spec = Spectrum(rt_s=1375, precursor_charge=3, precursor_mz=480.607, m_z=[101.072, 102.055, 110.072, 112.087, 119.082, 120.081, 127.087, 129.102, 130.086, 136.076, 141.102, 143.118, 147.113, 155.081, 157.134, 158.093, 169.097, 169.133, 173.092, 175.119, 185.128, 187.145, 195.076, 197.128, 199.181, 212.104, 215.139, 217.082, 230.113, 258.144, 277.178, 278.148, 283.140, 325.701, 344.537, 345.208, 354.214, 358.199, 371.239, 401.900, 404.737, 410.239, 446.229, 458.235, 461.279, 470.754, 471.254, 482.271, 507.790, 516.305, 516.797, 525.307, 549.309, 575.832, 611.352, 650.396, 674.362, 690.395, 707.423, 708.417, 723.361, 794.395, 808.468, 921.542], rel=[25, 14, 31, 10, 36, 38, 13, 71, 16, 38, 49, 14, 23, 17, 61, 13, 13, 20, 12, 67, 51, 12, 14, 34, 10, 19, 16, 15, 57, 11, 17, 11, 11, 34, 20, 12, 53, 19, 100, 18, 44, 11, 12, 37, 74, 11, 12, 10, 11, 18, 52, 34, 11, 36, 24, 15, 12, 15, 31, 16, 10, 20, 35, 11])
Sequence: [Carbamidomethyl]-LATQLTGPVMPVR
Conf.: 0.15
Not ruled out: LATQLTGPVM[Carbamidomethyl]PVR (confidence 0.10)
Positional isomers that this scan does not fully resolve.
Peak annotations (top candidate): 101.072 [imm Q], 112.087 [imm R-NH3], 143.118 [a_1], 158.093 [y_1-NH3], 175.119 [y_1], 354.214 [y_3-NH3], 371.239 [y_3], 471.254 [b_4], 549.309 [y_10^2]

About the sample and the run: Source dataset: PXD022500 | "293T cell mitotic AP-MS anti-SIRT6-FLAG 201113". Taxon: Homo sapiens. Sample conditions: strain: HEK293T; material: cells; treatment: paclitaxel (mitotic arrest); time: mitosis; medium: DMEM with 10% fetal bovine serum; extract: anti-FLAG immunoprecipitation, in-gel digest. Enzymatic digestion was performed using trypsin. Data were collected with HCD fragmentation on Q Exactive HF.